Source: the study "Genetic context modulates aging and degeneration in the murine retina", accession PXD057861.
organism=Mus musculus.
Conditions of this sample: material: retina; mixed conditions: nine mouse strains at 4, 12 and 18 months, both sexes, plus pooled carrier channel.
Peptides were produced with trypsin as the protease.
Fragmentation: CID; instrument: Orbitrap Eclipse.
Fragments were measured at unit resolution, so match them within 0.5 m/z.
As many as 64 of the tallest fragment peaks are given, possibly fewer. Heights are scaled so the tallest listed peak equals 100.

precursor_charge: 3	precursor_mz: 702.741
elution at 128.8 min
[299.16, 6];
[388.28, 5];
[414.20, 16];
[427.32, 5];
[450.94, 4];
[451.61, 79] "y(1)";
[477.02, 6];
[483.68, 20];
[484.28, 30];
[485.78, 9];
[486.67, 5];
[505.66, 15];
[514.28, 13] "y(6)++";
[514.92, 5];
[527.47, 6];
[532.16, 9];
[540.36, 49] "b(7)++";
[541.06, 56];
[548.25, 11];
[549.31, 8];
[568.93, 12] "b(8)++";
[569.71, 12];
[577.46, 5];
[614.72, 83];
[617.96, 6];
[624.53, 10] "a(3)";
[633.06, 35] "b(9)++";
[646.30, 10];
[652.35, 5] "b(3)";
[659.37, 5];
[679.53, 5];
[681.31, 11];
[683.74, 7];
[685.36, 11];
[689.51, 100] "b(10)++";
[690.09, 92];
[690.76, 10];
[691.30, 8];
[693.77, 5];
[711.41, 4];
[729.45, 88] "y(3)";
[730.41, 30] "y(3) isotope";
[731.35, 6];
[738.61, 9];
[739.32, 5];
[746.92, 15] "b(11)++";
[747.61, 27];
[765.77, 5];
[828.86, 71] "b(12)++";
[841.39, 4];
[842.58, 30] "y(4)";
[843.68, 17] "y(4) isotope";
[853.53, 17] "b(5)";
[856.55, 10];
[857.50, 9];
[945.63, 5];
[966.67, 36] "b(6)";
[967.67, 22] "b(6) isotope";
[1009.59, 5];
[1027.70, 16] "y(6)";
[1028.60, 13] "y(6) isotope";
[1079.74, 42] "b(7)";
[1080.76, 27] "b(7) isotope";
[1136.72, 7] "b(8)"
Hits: {"[TMTpro]-SIFSNLIGQLDYK[TMTpro]": "99%"}
Mods: a TMTpro tag on the N-terminus and a TMTpro tag on K13 | Calculated mass: 2105.2018 Da | Bond coverage: 9 of 12 | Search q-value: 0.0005 | Source protein: Trifunctional enzyme subunit alpha, mitochondrial (Hadha, Q8BMS1) | Location: 424-436 | Neutral mass: 2105.201 Da | Termini: one end was not made by the enzyme | Residues whose order the peaks leave open: S1-F3, S4-N5